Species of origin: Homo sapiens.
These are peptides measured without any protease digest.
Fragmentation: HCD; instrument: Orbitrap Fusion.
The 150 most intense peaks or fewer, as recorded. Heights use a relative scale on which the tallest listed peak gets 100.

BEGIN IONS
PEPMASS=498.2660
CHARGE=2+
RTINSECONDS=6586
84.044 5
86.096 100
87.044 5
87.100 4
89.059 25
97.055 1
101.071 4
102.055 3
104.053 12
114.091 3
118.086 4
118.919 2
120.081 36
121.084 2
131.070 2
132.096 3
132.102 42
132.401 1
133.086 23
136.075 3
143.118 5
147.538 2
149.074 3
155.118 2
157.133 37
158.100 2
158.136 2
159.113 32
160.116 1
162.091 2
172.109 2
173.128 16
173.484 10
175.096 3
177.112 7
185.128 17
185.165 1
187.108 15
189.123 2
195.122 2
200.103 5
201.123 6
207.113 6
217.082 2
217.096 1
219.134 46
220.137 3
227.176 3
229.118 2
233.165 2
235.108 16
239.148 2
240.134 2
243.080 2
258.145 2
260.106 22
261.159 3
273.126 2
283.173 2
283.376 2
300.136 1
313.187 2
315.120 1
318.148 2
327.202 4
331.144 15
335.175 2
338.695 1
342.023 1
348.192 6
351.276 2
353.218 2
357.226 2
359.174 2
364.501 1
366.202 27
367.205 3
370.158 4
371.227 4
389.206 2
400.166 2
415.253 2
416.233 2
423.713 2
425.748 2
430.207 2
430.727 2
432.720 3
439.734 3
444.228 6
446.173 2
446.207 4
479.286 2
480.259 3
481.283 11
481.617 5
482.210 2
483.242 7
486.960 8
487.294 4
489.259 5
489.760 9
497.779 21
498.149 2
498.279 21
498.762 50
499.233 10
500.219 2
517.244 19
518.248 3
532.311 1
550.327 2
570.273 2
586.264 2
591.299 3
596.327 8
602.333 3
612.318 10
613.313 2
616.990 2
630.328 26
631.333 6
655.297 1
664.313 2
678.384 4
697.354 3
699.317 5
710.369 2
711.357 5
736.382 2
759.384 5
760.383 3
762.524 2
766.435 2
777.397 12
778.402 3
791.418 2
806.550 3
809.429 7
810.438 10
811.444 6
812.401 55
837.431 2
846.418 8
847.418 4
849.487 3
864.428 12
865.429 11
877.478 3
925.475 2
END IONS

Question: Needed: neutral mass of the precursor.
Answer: Using (m/z − 1.00728) × 2, the mass is 994.517 Da.

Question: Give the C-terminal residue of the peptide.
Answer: L/I, that is, leucine or isoleucine.

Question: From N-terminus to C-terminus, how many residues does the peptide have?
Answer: 9 residues.

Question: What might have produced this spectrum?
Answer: {"SVMQAIFSI": 0.99}

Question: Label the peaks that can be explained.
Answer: 132.10 -> y1, 219.13 -> y2, 366.20 -> y3, 479.29 -> y4, 550.33 -> y5, 678.38 -> y6, 809.43 -> y7, 187.11 -> b2, 318.15 -> b3, 446.21 -> b4, 517.24 -> b5, 630.33 -> b6, 777.40 -> b7, 864.43 -> b8, 114.09 -> y1-H2O, 201.12 -> y2-H2O, 348.19 -> y3-H2O, 532.31 -> y5-H2O, 791.42 -> y7-H2O, 300.14 -> b3-H2O, 500.22 -> b5-NH3, 612.32 -> b6-H2O, 759.38 -> b7-H2O, 846.42 -> b8-H2O, 159.11 -> a2, 602.33 -> a6, 489.26 -> parent-H2O++, 157.13 -> internal AI-CO, 172.11 -> internal QA-CO, 185.13 -> internal AI, 200.10 -> internal QA, 207.11 -> internal FS-CO, 217.10 -> internal FS-H2O, 233.17 -> internal IF-CO, 235.11 -> internal FS, 260.11 -> internal MQ, 261.16 -> internal IF, 313.19 -> internal QAI, 331.14 -> internal MQA, 359.17 -> internal VMQ, 444.23 -> internal MQAI, 84.04 -> Imm-Q-NH3, 86.10 -> Imm-L/I, 101.07 -> Imm-Q, 104.05 -> Imm-M, 120.08 -> Imm-F, 87.10 -> Imm-L/I M+1, 121.08 -> Imm-F M+1, 158.14 -> internal AI-CO M+1, 160.12 -> a2 M+1, 220.14 -> y2 M+1, 367.21 -> y3 M+1, 518.25 -> b5 M+1, 631.33 -> b6 M+1, 760.38 -> b7-H2O M+1, 778.40 -> b7 M+1, 847.42 -> b8-H2O M+1, 865.43 -> b8 M+1

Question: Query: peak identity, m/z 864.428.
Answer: For m/z 864.428, the assignment is b8: the first 8 residues (SVMQAIFS), charge 1+.

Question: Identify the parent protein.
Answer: Ubiquitin carboxyl-terminal hydrolase 13 (USP13, Q92995), residues 349 to 357.

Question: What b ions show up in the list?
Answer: b2, b3, b4, b5, b6, b7 and b8.